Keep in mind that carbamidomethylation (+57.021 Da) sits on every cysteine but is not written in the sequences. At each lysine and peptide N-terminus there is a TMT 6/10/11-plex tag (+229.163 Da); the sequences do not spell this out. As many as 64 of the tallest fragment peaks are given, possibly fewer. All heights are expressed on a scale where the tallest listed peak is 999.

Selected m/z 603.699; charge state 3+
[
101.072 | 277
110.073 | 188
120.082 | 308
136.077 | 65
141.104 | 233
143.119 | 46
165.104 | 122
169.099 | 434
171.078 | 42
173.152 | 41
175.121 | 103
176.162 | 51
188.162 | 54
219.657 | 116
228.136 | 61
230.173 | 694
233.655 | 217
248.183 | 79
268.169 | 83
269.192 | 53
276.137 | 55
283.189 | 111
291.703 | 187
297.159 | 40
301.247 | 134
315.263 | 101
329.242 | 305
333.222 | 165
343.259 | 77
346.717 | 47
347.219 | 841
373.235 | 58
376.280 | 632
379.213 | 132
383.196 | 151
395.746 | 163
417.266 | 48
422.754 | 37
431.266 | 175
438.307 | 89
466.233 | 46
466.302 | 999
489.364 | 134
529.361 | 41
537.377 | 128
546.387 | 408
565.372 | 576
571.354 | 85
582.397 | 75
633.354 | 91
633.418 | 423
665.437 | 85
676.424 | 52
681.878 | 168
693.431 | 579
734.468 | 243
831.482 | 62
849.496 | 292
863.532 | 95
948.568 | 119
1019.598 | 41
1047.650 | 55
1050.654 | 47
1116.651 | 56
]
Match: VHVQPAVDTSGIK
ID confidence: 99%
Formula: C75[13C]8H139N19[15N]2O23
Intensity explained: 77%
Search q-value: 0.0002
Protein: Filamin-C (Flnc, Q8VHX6)
Order not shown by the fragments: none
Fragment matches:
- y1, 376.280
- y2, 489.364
- y3, 546.387
- y4, 633.418
- y5, 734.468
- y6, 849.496
- y7, 948.568
- y8, 1019.598
- y9, 1116.651
- b1, 329.242
- b2, 466.302
- b2²⁺, 233.655
- b3, 565.372
- b3²⁺, 283.189
- b4, 693.431
- b4²⁺, 347.219
- b5²⁺, 395.746
- b6²⁺, 431.266
- y3-NH3, 529.361
- y6-H2O, 831.482
- b6-NH3²⁺, 422.754
- a1, 301.247
- a2, 438.307
- a3, 537.377
- a4, 665.437
- internal PA-CO, 141.104
- internal PA, 169.099
- internal VQ, 228.136
- internal PAV, 268.169
- internal QPA, 297.159
- internal PAVD, 383.196
- immonium Q, 101.072
- immonium H, 110.073
- cleaved tag, 230.173

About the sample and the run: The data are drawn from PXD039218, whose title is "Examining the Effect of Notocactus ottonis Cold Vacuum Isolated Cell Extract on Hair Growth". Conditions of this sample: organism: Mus musculus; material: skin; treatment: vehicle (propylene glycol, ethanol, water); time: 1 week; fraction: 4. Digestion of the proteins employed trypsin. Instrument = Q Exactive; fragmentation = HCD.